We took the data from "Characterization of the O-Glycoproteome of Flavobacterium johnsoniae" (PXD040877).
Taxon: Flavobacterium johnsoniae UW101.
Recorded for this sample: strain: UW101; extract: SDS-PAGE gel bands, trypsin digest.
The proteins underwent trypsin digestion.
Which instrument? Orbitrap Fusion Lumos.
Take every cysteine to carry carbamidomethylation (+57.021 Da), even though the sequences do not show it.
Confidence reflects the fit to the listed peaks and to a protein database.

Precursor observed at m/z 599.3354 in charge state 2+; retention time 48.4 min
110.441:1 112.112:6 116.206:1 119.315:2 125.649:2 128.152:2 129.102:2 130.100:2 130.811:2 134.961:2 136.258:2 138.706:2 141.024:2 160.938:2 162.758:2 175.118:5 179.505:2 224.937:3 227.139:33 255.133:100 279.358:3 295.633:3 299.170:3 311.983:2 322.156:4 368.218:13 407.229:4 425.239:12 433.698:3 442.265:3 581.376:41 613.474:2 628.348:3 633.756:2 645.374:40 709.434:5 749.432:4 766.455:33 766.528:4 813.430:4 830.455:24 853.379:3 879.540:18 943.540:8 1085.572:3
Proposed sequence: [Delta:H(2)C(2)]-LDIGQPLLM[Oxidation]R, probability 90%
Mass error: -2.1 ppm
Share of listed intensity explained: 85%
Taxon: Flavobacterium johnsoniae
Precursor neutral mass: 1196.656 Da
Fragment annotation:
175.12 y1
322.16 y2
645.37 y5
830.46 y7
943.54 y8
255.13 b2
368.22 b3
425.24 b4
581.38 y5-CH4SO
628.35 y5-NH3
709.43 y6-CH4SO
766.46 y7-CH4SO
813.43 y7-NH3
879.54 y8-CH4SO
407.23 b4-H2O
112.11 a1
227.14 a2
299.17 internal-IGQ